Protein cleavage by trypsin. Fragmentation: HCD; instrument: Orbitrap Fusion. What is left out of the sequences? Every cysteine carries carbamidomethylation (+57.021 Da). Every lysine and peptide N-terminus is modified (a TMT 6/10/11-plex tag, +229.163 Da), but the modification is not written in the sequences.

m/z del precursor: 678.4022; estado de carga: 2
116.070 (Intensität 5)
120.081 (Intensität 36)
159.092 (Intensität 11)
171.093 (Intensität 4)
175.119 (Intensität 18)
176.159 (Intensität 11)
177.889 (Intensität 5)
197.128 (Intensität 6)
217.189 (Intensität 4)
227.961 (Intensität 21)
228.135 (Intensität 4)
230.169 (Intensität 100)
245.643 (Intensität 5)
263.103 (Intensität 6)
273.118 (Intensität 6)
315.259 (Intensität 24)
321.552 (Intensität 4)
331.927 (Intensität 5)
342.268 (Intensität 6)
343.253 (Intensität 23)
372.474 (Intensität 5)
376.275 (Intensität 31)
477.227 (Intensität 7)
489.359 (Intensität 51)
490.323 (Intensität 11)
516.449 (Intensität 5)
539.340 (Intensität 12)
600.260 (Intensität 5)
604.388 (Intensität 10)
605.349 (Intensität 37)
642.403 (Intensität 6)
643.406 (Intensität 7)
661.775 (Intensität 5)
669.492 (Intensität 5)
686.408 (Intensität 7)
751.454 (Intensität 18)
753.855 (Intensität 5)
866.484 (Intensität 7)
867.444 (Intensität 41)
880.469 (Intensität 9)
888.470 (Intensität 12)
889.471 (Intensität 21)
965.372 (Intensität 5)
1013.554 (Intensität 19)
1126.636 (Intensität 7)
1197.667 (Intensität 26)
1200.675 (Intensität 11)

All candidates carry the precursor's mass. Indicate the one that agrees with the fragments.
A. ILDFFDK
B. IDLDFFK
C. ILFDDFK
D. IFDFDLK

Candidate D: IFDFDLK. Compare the matched b and y ions: 3 for A, 3 for B, 3 for C and 10 for D.

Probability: 0.99
Fragment assignments: 120.081 F immonium; 230.169 cleaved tag; 263.103 internal-FD; 315.259 a1; 343.253 b1; 376.275 y1; 489.359 y2; 490.323 b2; 604.388 y3; 605.349 b3; 751.454 y4; 866.484 y5; 867.444 b5; 1013.554 y6